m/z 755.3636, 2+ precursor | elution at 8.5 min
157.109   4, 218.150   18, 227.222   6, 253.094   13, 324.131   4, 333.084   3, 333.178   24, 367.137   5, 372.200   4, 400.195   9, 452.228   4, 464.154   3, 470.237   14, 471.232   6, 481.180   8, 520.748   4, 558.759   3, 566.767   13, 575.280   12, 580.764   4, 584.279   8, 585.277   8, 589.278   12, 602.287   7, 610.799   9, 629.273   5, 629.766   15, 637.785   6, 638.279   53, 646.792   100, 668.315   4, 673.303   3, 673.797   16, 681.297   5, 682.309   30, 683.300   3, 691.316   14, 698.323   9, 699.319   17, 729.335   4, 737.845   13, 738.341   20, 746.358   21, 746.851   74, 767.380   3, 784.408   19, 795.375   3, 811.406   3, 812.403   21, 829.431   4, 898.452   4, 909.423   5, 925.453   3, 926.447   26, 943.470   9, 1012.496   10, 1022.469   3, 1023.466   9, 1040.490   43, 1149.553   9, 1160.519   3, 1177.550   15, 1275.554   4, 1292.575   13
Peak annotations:
y2 +AK	218.150
y3 +D	333.178
y4 +H	470.237
y5 +N	584.279
y6 +N	698.323
y7 +I	811.406
y8 +N	925.453
b3 +RNE	400.195
b4 +A	471.232
b5 +N	585.277
b6 +N	699.319
b7 +I	812.403
b8 +N	926.447
b9 +N	1040.490
b9++	520.748
b10 +H	1177.550
b10++	589.278
b11 +D	1292.575
b11++	646.792
b12++ +A	682.309
y4-H2O	452.228
b7-NH3	795.375
b8-NH3	909.423
b9-NH3	1023.466
b10-NH3	1160.519
b10-NH3++	580.764
b11-NH3	1275.554
b11-H2O++	637.785
b11-NH3++	638.279
b12-H2O++	673.303
b12-NH3++	673.797
a3	372.200
a7	784.408
a8	898.452
a9	1012.496
a10	1149.553
p-H2O++	746.358
p-NH3++	746.851
HD internal	253.094
HDA internal	324.131
NHD internal	367.137
NNHD internal	481.180
Top hit: RNEANNINNHDAK
Probability: 99%
Molecular formula: C59H96N24O23
Precursor mass error: +3.1 ppm
Bonds covered: 10 of 12
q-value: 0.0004
From protein: Eukaryotic translation initiation factor 4E-binding protein 2 (eif4ebp2, Q6NYL2)
Location: 88-100
Order not shown by the fragments: R1-E3

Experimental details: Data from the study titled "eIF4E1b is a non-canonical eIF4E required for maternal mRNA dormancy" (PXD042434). Species: Danio rerio. The proteins underwent trypsin digestion. How were the ions fragmented? By HCD.